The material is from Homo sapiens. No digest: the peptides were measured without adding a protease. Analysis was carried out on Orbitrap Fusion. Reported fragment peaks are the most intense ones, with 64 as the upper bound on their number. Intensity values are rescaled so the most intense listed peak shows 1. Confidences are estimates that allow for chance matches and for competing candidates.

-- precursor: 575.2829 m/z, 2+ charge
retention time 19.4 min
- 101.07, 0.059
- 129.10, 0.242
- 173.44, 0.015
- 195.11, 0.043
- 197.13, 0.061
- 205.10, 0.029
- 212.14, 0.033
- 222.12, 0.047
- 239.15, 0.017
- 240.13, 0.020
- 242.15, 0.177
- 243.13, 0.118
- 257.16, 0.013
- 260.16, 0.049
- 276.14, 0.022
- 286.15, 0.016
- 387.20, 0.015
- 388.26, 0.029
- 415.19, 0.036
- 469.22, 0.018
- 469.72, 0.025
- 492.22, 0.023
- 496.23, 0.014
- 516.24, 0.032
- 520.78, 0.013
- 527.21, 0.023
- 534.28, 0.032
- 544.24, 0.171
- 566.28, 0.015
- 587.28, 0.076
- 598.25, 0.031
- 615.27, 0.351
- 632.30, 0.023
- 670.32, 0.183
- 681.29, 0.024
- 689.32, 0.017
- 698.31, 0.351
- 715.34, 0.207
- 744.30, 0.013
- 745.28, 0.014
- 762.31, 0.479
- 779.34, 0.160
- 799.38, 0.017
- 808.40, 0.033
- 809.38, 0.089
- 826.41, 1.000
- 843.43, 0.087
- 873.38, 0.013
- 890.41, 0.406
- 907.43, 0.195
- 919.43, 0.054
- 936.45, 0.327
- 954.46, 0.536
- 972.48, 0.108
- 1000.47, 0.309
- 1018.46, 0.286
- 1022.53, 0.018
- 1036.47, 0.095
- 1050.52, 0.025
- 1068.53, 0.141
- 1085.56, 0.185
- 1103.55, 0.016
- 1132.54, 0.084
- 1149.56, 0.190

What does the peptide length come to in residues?
Number of residues: 9.

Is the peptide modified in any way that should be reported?
Yes. Modification list: oxidation on M6.

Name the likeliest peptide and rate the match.
REEEAM(ox)KQI
Assignment confidence: firm
Other contenders: none close

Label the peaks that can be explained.
260.16 = y2, 388.26 = y3, 286.15 = b2, 415.19 = b3, 544.24 = b4, 615.27 = b5, 762.31 = b6, 890.41 = b7, 1018.46 = b8, 242.15 = y2-H2O, 243.13 = y2-NH3, 527.21 = b4-NH3, 598.25 = b5-NH3, 698.31 = b6-CH4SO, 744.30 = b6-H2O, 745.28 = b6-NH3, 826.41 = b7-CH4SO, 873.38 = b7-NH3, 954.46 = b8-CH4SO, 387.20 = a3, 516.24 = a4, 587.28 = a5, 566.28 = parent-H2O++, 1149.56 = parent

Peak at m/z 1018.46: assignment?
What appears at m/z 1018.46 is b8, namely the first 8 residues (REEEAMKQ), charge 1+.

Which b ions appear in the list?
b2, b3, b4, b5, b6, b7 and b8.

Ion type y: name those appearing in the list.
y2 and y3.